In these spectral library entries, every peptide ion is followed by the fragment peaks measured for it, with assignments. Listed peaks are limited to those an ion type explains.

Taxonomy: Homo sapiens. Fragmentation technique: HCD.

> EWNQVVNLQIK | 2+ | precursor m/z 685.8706
<peaks>
[101.07, 0.168] imm(Q)
[129.10, 0.048] y_1-H2O
[130.09, 0.060] y_1-NH3
[147.11, 0.167] y_1
[159.09, 0.192] imm(W)
[214.12, 0.108] int. VN
[228.13, 0.161] int. QV
[242.15, 0.099] int. LQ
[243.11, 0.339] int. NQ
[260.20, 0.164] y_2
[288.13, 0.346] a_2
[298.12, 0.555] b_2-H2O
[316.13, 0.176] b_2
[327.20, 0.058] int. QVV
[342.18, 0.155] int. NQV
[370.24, 0.053] y_3-H2O
[371.23, 0.062] y_3-NH3
[388.25, 0.178] y_3
[412.16, 0.266] b_3-H2O
[429.19, 0.167] int. WNQ
[455.26, 0.058] int. VNLQ
[501.34, 0.156] y_4
[540.22, 0.208] b_4-H2O
[615.38, 0.430] y_5
[639.29, 0.048] b_5-H2O
[714.45, 1.000] y_6
[813.52, 0.466] y_7
[941.59, 0.194] y_8
[1038.58, 0.047] y_9-NH3
[1055.62, 0.315] y_9
</peaks>
Estimated confidence: very strong, 99%

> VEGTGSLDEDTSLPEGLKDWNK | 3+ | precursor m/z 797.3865
<peaks>
[102.06, 0.138] imm(E)
[129.10, 0.218] y_1-H2O
[130.09, 0.067] y_1-NH3
[147.11, 0.125] y_1
[159.08, 0.067] int. GT
[159.09, 0.056] imm(W)
[171.11, 0.070] int. GL
[187.07, 0.056] int. EG
[199.11, 0.101] int. PE-CO
[201.12, 0.801] a_2
[227.10, 0.055] int. PE
[229.12, 0.554] b_2
[245.08, 0.080] int. DE
[261.16, 0.093] y_2
[286.14, 0.116] b_3
[447.24, 0.140] y_3
[513.23, 0.062] b_6-H2O
[543.79, 0.319] y_9++
[562.27, 0.119] y_4
[640.33, 0.062] int. PEGLKD
[690.36, 0.089] y_5
[694.37, 0.063] y_12++
[816.40, 0.079] y_14++
[860.47, 0.147] y_7
[873.92, 0.183] y_15++
[930.46, 0.110] y_16++
[973.98, 0.071] y_17++
[1002.49, 0.153] y_18++
[1053.01, 0.055] y_19++
[1068.56, 0.061] y_9-H2O
[1069.55, 0.105] y_9-NH3
[1072.52, 0.063] y_20-H2O++
[1081.52, 0.252] y_20++
[1086.56, 1.000] y_9
[1199.65, 0.088] y_10
</peaks>
Estimated confidence: very strong, 99%

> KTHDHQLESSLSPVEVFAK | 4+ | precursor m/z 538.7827
<peaks>
[110.07, 0.335] imm(H)
[120.08, 0.458] imm(F)
[129.10, 0.636] y_1-H2O
[130.09, 0.173] y_1-NH3
[147.11, 0.362] y_1
[169.13, 0.555] int. PV-CO
[185.09, 0.104] int. SP
[197.13, 0.284] int. PV
[201.12, 0.196] y_2-NH3
[218.15, 0.317] y_2
[229.12, 0.112] int. VE
[242.15, 0.143] int. QL
[326.17, 0.168] int. PVE
[365.22, 0.193] y_3
[395.23, 0.732] y_7++
[425.24, 0.123] int. PVEV
[464.29, 0.310] y_4
[495.25, 0.303] b_8++
[572.31, 0.154] int. PVEVF
[573.27, 0.458] b_10-H2O++
[573.77, 0.478] b_10-H2O++ M+1
[582.28, 0.698] b_10++
[593.33, 1.000] y_5
[629.81, 0.165] b_11-H2O++
[638.82, 0.150] b_11++
[673.33, 0.555] b_12-H2O++
[682.33, 0.316] b_12++
[692.40, 0.422] y_6
[789.45, 0.792] y_7
</peaks>
Estimated confidence: very strong, 99%